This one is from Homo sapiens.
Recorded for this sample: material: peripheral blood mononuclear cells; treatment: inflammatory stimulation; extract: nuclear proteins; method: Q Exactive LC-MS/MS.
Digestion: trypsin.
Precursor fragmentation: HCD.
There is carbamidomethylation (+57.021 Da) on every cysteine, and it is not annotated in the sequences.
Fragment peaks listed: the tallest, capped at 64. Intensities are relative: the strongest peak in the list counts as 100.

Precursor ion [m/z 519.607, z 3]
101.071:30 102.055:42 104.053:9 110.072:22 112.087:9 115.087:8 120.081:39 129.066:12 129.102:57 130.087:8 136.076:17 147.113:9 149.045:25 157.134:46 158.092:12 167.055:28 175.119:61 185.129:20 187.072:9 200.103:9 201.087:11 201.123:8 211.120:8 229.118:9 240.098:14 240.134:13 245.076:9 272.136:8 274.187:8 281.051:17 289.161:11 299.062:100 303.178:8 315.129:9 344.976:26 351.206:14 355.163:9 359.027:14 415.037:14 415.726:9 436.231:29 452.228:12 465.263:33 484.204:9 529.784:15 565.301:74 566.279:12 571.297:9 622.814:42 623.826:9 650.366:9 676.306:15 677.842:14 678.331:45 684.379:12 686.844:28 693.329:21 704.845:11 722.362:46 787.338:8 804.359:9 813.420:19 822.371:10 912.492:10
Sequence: LAQDAEVELERQR
Estimated probability: 99%
Lower-ranked matches: none
Modifications: none; Source protein: Alpha-1,3-mannosyl-glycoprotein 2-beta-N-acetylglucosaminyltransferase (MGAT1, P26572); Measured neutral mass: 1555.799 Da; Order not shown by the fragments: L9-R11
Matched peaks: imm. Q (101.07) | imm. E (102.06) | imm. R-NH3 (112.09) | a2 (157.13) | y1-NH3 (158.09) | y1 (175.12) | b2 (185.13) | internal DA (187.07) | internal AQ (200.10) | internal AE (201.09) | internal EV-CO (201.12) | internal EV (229.12) | y2 (303.18) | internal AQD (315.13) | y5++ (351.21) | y6++ (415.73) | y7++ (465.26) | y8++ (529.78) | y9++ (565.30) | y4-NH3 (571.30) | y10++ (622.81) | y11-H2O++ (677.84) | y11-NH3++ (678.33) | y5-NH3 (684.38) | y11++ (686.84) | y12++ (722.36) | y6-NH3 (813.42) | y7-NH3 (912.49)